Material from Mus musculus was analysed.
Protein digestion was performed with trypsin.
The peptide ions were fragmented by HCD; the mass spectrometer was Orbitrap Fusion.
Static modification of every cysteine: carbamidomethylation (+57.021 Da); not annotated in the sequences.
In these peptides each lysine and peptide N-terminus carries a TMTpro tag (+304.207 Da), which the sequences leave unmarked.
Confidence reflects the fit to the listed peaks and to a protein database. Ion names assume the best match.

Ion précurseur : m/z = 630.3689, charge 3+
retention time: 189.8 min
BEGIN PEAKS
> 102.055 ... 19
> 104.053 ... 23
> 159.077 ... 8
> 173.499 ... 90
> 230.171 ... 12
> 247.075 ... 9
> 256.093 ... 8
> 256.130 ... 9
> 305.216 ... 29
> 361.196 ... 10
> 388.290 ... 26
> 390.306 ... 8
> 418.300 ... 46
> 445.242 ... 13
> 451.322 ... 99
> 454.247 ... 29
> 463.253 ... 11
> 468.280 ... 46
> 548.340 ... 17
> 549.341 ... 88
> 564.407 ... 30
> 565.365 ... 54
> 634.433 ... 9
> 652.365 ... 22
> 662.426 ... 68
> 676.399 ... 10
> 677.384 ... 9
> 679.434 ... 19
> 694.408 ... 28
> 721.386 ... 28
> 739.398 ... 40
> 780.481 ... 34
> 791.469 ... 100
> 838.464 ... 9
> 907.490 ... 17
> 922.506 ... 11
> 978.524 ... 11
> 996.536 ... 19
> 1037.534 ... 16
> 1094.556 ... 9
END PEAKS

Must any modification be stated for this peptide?
No modifications to list.

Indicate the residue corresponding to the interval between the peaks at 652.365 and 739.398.
The spacing comes out at 87.033. That corresponds to serine (S), residue mass 87.032.

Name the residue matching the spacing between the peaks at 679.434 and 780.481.
Observed 101.047, residue mass 101.048, matched to threonine (T).

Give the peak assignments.
y1 +K	451.322
y2 +I	564.407
y3 +D	679.434
y4 +T	780.481
b1 +Y	468.280
b3 +PS	652.365
b4 +S	739.398
b5 +V	838.464
b7 +SA	996.536
b4-H2O	721.386
b6-H2O	907.490
b7-H2O	978.524
tag ion	305.216

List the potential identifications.
YPSSVSAITDIK - 0.99
Apparently also in the isolation window: LMIEMDGTENK (3+, m/z 630.34): b2 549.341, y2 565.365, b3 662.426, y3 694.408, b4 791.469, b5 922.506, b6 1037.534, b7 1094.556